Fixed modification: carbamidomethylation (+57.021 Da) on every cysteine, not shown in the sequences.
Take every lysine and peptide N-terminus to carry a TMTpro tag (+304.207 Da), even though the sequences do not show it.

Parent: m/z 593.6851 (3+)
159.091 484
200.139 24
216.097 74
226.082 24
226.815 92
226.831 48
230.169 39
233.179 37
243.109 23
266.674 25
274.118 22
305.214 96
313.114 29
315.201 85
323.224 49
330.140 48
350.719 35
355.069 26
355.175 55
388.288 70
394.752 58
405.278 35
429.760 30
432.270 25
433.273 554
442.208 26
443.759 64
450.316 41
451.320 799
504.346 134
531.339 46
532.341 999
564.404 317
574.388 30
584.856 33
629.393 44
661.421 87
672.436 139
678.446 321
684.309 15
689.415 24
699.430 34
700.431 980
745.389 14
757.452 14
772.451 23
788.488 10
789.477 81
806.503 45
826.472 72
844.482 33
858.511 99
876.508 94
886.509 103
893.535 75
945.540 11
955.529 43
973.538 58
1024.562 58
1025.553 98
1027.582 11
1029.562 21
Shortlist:
#1 QVPAWSQNLK (confidence 99%)
Calculated monoisotopic mass: 1778.0336 Da
Mass error: -0.1 ppm
Explained intensity: 82%
Cleavages seen: 9 of 9
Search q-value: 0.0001
Protein: Glutamyl-tRNA(Gln) amidotransferase subunit A (gatA, Q6MRL7)
Location: 243-252
Species: Bdellovibrio bacteriovorus
Precursor neutral mass: 1778.033 Da
Peak assignments:
159.091 484 immonium W
200.139 24 unknown
216.097 74 SQ internal
226.082 24 unknown
226.815 92 unknown
226.831 48 unknown
230.169 39 unknown
233.179 37 unknown
243.109 23 QN internal
266.674 25 unknown
274.118 22 WS internal
305.214 96 tag ion
313.114 29 unknown
315.201 85 unknown
323.224 49 unknown
330.140 48 SQN internal
350.719 35 unknown
355.069 26 unknown
355.175 55 PAW internal
388.288 70 unknown
394.752 58 unknown
405.278 35 a(1)
429.760 30 unknown
432.270 25 unknown
433.273 554 b(1)
442.208 26 PAWS internal
443.759 64 unknown
450.316 41 unknown
451.320 799 y(1)
504.346 134 a(2)
531.339 46 unknown
532.341 999 b(2)
564.404 317 y(2)
574.388 30 unknown
584.856 33 unknown
629.393 44 b(3)
661.421 87 y(3)-NH3
672.436 139 a(4)
678.446 321 y(3)
684.309 15 PAWSQN internal
689.415 24 unknown
699.430 34 unknown
700.431 980 b(4)
745.389 14 unknown
757.452 14 unknown
772.451 23 unknown
788.488 10 unknown
789.477 81 y(4)-NH3
806.503 45 y(4)
826.472 72 unknown
844.482 33 unknown
858.511 99 a(5)
876.508 94 y(5)-NH3
886.509 103 b(5)
893.535 75 y(5)
945.540 11 a(6)
955.529 43 b(6)-H2O
973.538 58 b(6)
1024.562 58 unknown
1025.553 98 unknown
1027.582 11 unknown
1029.562 21 unknown

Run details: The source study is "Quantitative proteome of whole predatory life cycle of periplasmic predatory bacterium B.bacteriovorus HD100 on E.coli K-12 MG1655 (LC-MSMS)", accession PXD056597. The sample was obtained from Bdellovibrio bacteriovorus HD100. Sample details: strain: HD100 and K-12 MG1655; material: cell pellet; genotype: wild type; medium: Ca/HEPES buffer. The digestion used trypsin. Instrument: Orbitrap Fusion Lumos.